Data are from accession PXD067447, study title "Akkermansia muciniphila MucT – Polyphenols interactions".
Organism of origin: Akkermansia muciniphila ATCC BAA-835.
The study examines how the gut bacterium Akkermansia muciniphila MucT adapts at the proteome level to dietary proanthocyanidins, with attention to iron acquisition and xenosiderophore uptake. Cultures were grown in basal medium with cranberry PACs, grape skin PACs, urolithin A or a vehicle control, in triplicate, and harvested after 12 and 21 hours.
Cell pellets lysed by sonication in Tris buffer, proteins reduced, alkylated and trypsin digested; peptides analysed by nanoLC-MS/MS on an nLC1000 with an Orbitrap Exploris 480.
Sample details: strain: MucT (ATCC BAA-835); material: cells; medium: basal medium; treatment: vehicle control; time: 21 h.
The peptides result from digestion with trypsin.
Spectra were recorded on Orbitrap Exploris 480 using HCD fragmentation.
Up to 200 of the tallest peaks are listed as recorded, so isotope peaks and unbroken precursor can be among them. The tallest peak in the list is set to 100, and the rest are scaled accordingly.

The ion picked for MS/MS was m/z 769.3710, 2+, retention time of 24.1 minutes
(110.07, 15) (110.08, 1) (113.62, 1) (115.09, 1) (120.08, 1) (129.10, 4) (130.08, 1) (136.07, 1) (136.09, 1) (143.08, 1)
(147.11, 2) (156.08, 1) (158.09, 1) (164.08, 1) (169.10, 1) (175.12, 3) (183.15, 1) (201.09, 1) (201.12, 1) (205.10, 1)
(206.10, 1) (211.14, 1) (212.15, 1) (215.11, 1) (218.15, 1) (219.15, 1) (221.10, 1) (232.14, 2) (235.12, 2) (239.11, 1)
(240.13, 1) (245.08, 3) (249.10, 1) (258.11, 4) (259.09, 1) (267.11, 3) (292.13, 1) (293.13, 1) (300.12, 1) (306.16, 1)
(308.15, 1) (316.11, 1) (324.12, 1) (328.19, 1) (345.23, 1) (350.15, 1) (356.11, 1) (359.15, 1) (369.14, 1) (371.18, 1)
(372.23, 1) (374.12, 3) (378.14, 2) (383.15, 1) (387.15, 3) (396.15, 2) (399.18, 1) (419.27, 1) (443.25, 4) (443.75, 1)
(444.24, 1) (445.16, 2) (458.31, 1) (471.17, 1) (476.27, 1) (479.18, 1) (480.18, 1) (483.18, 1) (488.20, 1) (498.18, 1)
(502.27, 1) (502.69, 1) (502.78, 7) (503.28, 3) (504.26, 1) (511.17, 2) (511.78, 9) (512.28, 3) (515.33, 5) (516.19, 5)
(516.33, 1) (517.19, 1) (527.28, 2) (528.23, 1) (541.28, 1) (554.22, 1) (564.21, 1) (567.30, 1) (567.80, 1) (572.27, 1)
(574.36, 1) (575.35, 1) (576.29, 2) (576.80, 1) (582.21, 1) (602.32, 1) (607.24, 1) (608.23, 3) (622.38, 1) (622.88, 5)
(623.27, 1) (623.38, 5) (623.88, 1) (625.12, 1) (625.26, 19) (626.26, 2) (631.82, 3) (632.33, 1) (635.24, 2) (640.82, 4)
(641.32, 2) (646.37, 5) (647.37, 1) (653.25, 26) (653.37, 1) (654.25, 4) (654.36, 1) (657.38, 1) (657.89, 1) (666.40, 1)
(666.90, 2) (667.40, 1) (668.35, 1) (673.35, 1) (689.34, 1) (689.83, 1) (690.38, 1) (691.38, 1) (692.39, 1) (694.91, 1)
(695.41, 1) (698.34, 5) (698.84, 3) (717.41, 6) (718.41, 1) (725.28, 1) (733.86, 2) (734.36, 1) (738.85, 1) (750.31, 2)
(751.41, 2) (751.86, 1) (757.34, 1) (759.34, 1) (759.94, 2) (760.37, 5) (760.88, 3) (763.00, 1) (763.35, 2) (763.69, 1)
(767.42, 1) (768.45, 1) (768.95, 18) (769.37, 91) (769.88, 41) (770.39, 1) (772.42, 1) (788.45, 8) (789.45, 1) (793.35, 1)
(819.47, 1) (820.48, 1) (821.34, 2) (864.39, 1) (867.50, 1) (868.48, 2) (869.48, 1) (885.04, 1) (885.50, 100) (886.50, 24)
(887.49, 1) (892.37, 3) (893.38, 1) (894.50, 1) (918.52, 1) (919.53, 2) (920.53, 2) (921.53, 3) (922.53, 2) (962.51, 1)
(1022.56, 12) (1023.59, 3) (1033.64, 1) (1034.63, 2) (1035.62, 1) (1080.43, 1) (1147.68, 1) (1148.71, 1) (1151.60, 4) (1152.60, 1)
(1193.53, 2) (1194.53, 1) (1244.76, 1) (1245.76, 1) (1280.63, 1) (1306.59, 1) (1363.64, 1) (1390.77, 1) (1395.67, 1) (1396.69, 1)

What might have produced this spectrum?
AADEEHPAAMGLLGR (fairly confident)

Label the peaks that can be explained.
175.12 is y1, 232.14 is y2, 345.23 is y3, 458.31 is y4, 515.33 is y5, 646.37 is y6, 717.41 is y7, 788.45 is y8, 885.50 is y9, 443.25 is y9++, 1022.56 is y10, 511.78 is y10++, 1151.60 is y11, 1280.63 is y12, 640.82 is y12++, 1395.67 is y13, 698.34 is y13++, 733.86 is y14++, 143.08 is b2, 258.11 is b3, 387.15 is b4, 516.19 is b5, 653.25 is b6, 750.31 is b7, 821.34 is b8, 892.37 is b9, 1080.43 is b11, 1193.53 is b12, 1363.64 is b14, 158.09 is y1-NH3, 215.11 is y2-NH3, 328.19 is y3-NH3, 868.48 is y9-NH3, 567.30 is y11-H2O++, 631.82 is y12-H2O++, 689.83 is y13-NH3++, 369.14 is b4-H2O, 498.18 is b5-H2O, 635.24 is b6-H2O, 115.09 is a2, 359.15 is a4, 488.20 is a5, 625.26 is a6, 793.35 is a8, 760.37 is prec-H2O++, 769.37 is prec++, 169.10 is internal PA, 235.12 is internal HP, 245.08 is internal DE, 249.10 is internal EH-H2O, 259.09 is internal EE, 267.11 is internal EH, 306.16 is internal HPA, 316.11 is internal ADE, 356.11 is internal DEE-H2O, 371.18 is internal PAAM, 374.12 is internal DEE, 378.14 is internal EEH-H2O, 396.15 is internal EEH, 445.16 is internal ADEE, 511.17 is internal DEEH, 541.28 is internal PAAMGL, 110.07 is imm. H, 443.75 is y9++ isotope, 512.28 is y10++ isotope, 516.33 is y5 isotope, 517.19 is b5 isotope, 567.80 is y11-H2O++ isotope, 626.26 is a6 isotope, 641.32 is y12++ isotope, 654.25 is b6 isotope, 698.84 is y13++ isotope, 718.41 is y7 isotope, 734.36 is y14++ isotope, 769.88 is prec++ isotope, 789.45 is y8 isotope, 869.48 is y9-NH3 isotope, 886.50 is y9 isotope, 893.38 is b9 isotope, 1152.60 is y11 isotope, 1194.53 is b12 isotope, 1396.69 is y13 isotope

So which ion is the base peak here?
The ion observed at m/z 885.50 is y9. It represents the last 9 residues (PAAMGLLGR), charge 1+.

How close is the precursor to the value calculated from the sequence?
The m/z calculates to 769.3750, so the error is -5.2 ppm.